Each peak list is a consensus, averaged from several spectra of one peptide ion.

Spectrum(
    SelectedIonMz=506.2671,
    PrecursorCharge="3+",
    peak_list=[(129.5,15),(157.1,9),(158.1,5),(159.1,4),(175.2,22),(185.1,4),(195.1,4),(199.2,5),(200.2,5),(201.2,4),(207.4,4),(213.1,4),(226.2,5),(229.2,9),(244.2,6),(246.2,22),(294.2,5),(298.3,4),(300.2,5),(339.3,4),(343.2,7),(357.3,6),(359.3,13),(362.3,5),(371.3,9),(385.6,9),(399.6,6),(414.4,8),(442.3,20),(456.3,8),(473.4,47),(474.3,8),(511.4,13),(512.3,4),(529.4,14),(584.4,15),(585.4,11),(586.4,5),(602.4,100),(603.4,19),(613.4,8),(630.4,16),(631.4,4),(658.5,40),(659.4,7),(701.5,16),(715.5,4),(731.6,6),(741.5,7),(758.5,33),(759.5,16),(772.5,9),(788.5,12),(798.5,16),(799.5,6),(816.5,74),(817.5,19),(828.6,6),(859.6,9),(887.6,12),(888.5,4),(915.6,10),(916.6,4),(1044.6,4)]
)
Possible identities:
1. RWVSETGVENIAR | fairly high
Molecular formula: C65H105N21O21
Monoisotopic mass: 1515.7794 Da
Backbone bonds with an ion: 11 of 12
Residues whose order the peaks leave open: R1-W2
Assigned peaks: 175.2 -> y1 +R, 246.2 -> y2 +A, 359.3 -> y3 +I, 473.4 -> y4 +N, 602.4 -> y5 +E, 701.5 -> y6 +V, 758.5 -> y7 +G, 859.6 -> y8 +T, 343.2 -> b2 +RW, 442.3 -> b3 +V, 529.4 -> b4 +S, 658.5 -> b5 +E, 816.5 -> b7 +TG, 915.6 -> b8 +V, 1044.6 -> b9 +E, 157.1 -> y1-H2O, 229.2 -> y2-NH3, 456.3 -> y4-NH3, 584.4 -> y5-H2O, 511.4 -> b4-H2O, 798.5 -> b7-H2O, 414.4 -> a3, 630.4 -> a5, 474.3 -> y4 M+1, 603.4 -> y5 M+1, 659.4 -> b5 M+1, 817.5 -> b7 M+1, 916.6 -> b8 M+1

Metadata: Derived from Zea mays. The fragmentation method was HCD. Expect fragment mass errors of up to 0.5 m/z.